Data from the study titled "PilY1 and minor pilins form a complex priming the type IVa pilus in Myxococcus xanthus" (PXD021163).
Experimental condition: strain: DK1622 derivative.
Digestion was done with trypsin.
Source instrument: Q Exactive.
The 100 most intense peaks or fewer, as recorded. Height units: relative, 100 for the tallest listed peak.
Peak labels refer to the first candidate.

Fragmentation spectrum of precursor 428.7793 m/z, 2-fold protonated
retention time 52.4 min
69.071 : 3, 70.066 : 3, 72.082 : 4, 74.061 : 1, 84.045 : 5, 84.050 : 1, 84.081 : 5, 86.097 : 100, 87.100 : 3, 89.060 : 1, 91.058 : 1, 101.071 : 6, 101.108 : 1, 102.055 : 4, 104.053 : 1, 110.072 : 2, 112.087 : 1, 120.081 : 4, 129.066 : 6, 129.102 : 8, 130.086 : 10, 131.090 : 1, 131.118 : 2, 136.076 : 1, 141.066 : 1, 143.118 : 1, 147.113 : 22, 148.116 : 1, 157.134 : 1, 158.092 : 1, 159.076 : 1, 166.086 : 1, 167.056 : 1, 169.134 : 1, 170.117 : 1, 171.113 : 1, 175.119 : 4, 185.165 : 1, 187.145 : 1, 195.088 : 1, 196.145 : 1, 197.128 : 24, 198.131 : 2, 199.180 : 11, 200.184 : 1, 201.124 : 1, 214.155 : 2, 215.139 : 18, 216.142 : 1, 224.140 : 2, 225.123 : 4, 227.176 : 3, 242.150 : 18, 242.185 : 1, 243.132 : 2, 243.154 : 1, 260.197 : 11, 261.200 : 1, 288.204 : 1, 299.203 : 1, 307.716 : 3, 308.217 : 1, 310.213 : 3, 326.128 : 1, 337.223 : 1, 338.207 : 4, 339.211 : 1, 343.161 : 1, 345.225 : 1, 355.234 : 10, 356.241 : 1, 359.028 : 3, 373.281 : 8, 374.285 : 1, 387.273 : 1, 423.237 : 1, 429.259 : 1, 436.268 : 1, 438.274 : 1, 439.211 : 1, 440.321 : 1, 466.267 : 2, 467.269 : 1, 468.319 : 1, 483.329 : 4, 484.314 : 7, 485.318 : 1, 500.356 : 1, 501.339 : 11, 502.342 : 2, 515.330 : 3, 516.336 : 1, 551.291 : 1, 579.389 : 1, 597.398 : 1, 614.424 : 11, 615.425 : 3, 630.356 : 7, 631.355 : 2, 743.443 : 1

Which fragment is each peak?
147.113 is y1; 260.197 is y2; 373.281 is y3; 501.339 is y4; 614.424 is y5; 307.716 is y5^2+; 243.132 is b2; 129.102 is y1-H2O; 130.086 is y1-NH3; 242.185 is y2-H2O; 483.329 is y4-H2O; 484.314 is y4-NH3; 597.398 is y5-NH3; 299.203 is y5-NH3^2+; 225.123 is b2-H2O; 338.207 is b3-H2O; 466.267 is b4-H2O; 102.055 is a1; 215.139 is a2; 199.180 is internal II-CO; 214.155 is internal IQ-CO; 227.176 is internal II; 242.150 is internal IQ; 355.234 is internal IIQ; 468.319 is internal IIQI; 84.045 is Imm-E-H2O; 84.081 is Imm-K-NH3; 86.097 is Imm-L/I; 101.071 is Imm-Q; 101.108 is Imm-K; 87.100 is Imm-L/I 13C; 131.090 is y1-NH3 13C; 148.116 is y1 13C; 200.184 is internal II-CO 13C; 216.142 is a2 13C; 243.154 is internal IQ 13C; 261.200 is y2 13C; 308.217 is y5^2+ 13C; 339.211 is b3-H2O 13C; 356.241 is internal IIQ 13C; 374.285 is y3 13C; 467.269 is b4-H2O 13C; 485.318 is y4-NH3 13C; 502.342 is y4 13C; 615.425 is y5 13C

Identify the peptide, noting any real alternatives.
EIIQIIK
ID confidence: high
Apparently also in the isolation window: GHMLPSIQTFR (3+, m/z 429.56): 175.119 is y1; 195.088 is b2; 326.128 is b3; 423.237 is y3; 439.211 is b4; 551.291 is y4